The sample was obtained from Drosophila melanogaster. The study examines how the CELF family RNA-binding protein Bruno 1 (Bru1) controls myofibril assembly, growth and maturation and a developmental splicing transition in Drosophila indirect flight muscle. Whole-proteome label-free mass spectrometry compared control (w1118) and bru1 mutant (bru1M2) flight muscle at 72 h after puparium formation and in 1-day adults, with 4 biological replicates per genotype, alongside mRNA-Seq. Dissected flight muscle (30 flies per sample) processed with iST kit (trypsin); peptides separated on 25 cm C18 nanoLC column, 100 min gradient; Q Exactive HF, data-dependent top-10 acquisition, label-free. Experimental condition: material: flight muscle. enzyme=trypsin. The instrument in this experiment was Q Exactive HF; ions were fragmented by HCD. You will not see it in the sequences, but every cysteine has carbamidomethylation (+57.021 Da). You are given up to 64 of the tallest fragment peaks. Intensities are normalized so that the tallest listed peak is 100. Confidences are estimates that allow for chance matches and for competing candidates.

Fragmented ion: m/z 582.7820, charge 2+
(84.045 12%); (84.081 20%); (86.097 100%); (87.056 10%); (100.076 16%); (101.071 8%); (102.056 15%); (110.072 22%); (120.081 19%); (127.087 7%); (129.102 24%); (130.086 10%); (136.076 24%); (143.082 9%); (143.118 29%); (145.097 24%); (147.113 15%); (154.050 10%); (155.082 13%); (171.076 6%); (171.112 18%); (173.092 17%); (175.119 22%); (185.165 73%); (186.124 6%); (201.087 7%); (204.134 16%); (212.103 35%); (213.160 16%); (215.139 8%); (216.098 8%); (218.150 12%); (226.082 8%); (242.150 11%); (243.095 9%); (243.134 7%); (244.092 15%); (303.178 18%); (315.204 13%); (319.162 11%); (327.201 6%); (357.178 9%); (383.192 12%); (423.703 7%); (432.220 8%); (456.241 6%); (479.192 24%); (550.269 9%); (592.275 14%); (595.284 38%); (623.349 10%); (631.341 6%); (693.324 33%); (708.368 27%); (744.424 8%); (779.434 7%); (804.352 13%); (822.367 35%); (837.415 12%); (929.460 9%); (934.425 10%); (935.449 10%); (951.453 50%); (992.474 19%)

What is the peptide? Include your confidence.
ATGLETLCDGK - 0.99

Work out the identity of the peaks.
Imm-E-H2O = 84.045 | Imm-K-NH3 = 84.081 | Imm-L/I = 86.097 | Imm-E = 102.056 | y1-H2O = 129.102 | y1-NH3 = 130.086 | a2 = 145.097 | y1 = 147.113 | b2-H2O = 155.082 | b2 = 173.092 | y2-H2O = 186.124 | y2 = 204.134 | b3-H2O = 212.103 | y3 = 319.162 | y4 = 479.192 | y5 = 592.275 | y6 = 693.324 | y7-H2O = 804.352 | y7 = 822.367 | y8 = 935.449 | y9 = 992.474
Further peaks fit a co-eluting peptide: LVNEIYEQR, charge 2, m/z 582.31; its peaks: y1 = 175.119 | b2 = 213.160 | y2 = 303.178 | b3 = 327.201 | y3 = 432.220 | y4 = 595.284 | y5 = 708.368 | y6 = 837.415 | y7 = 951.453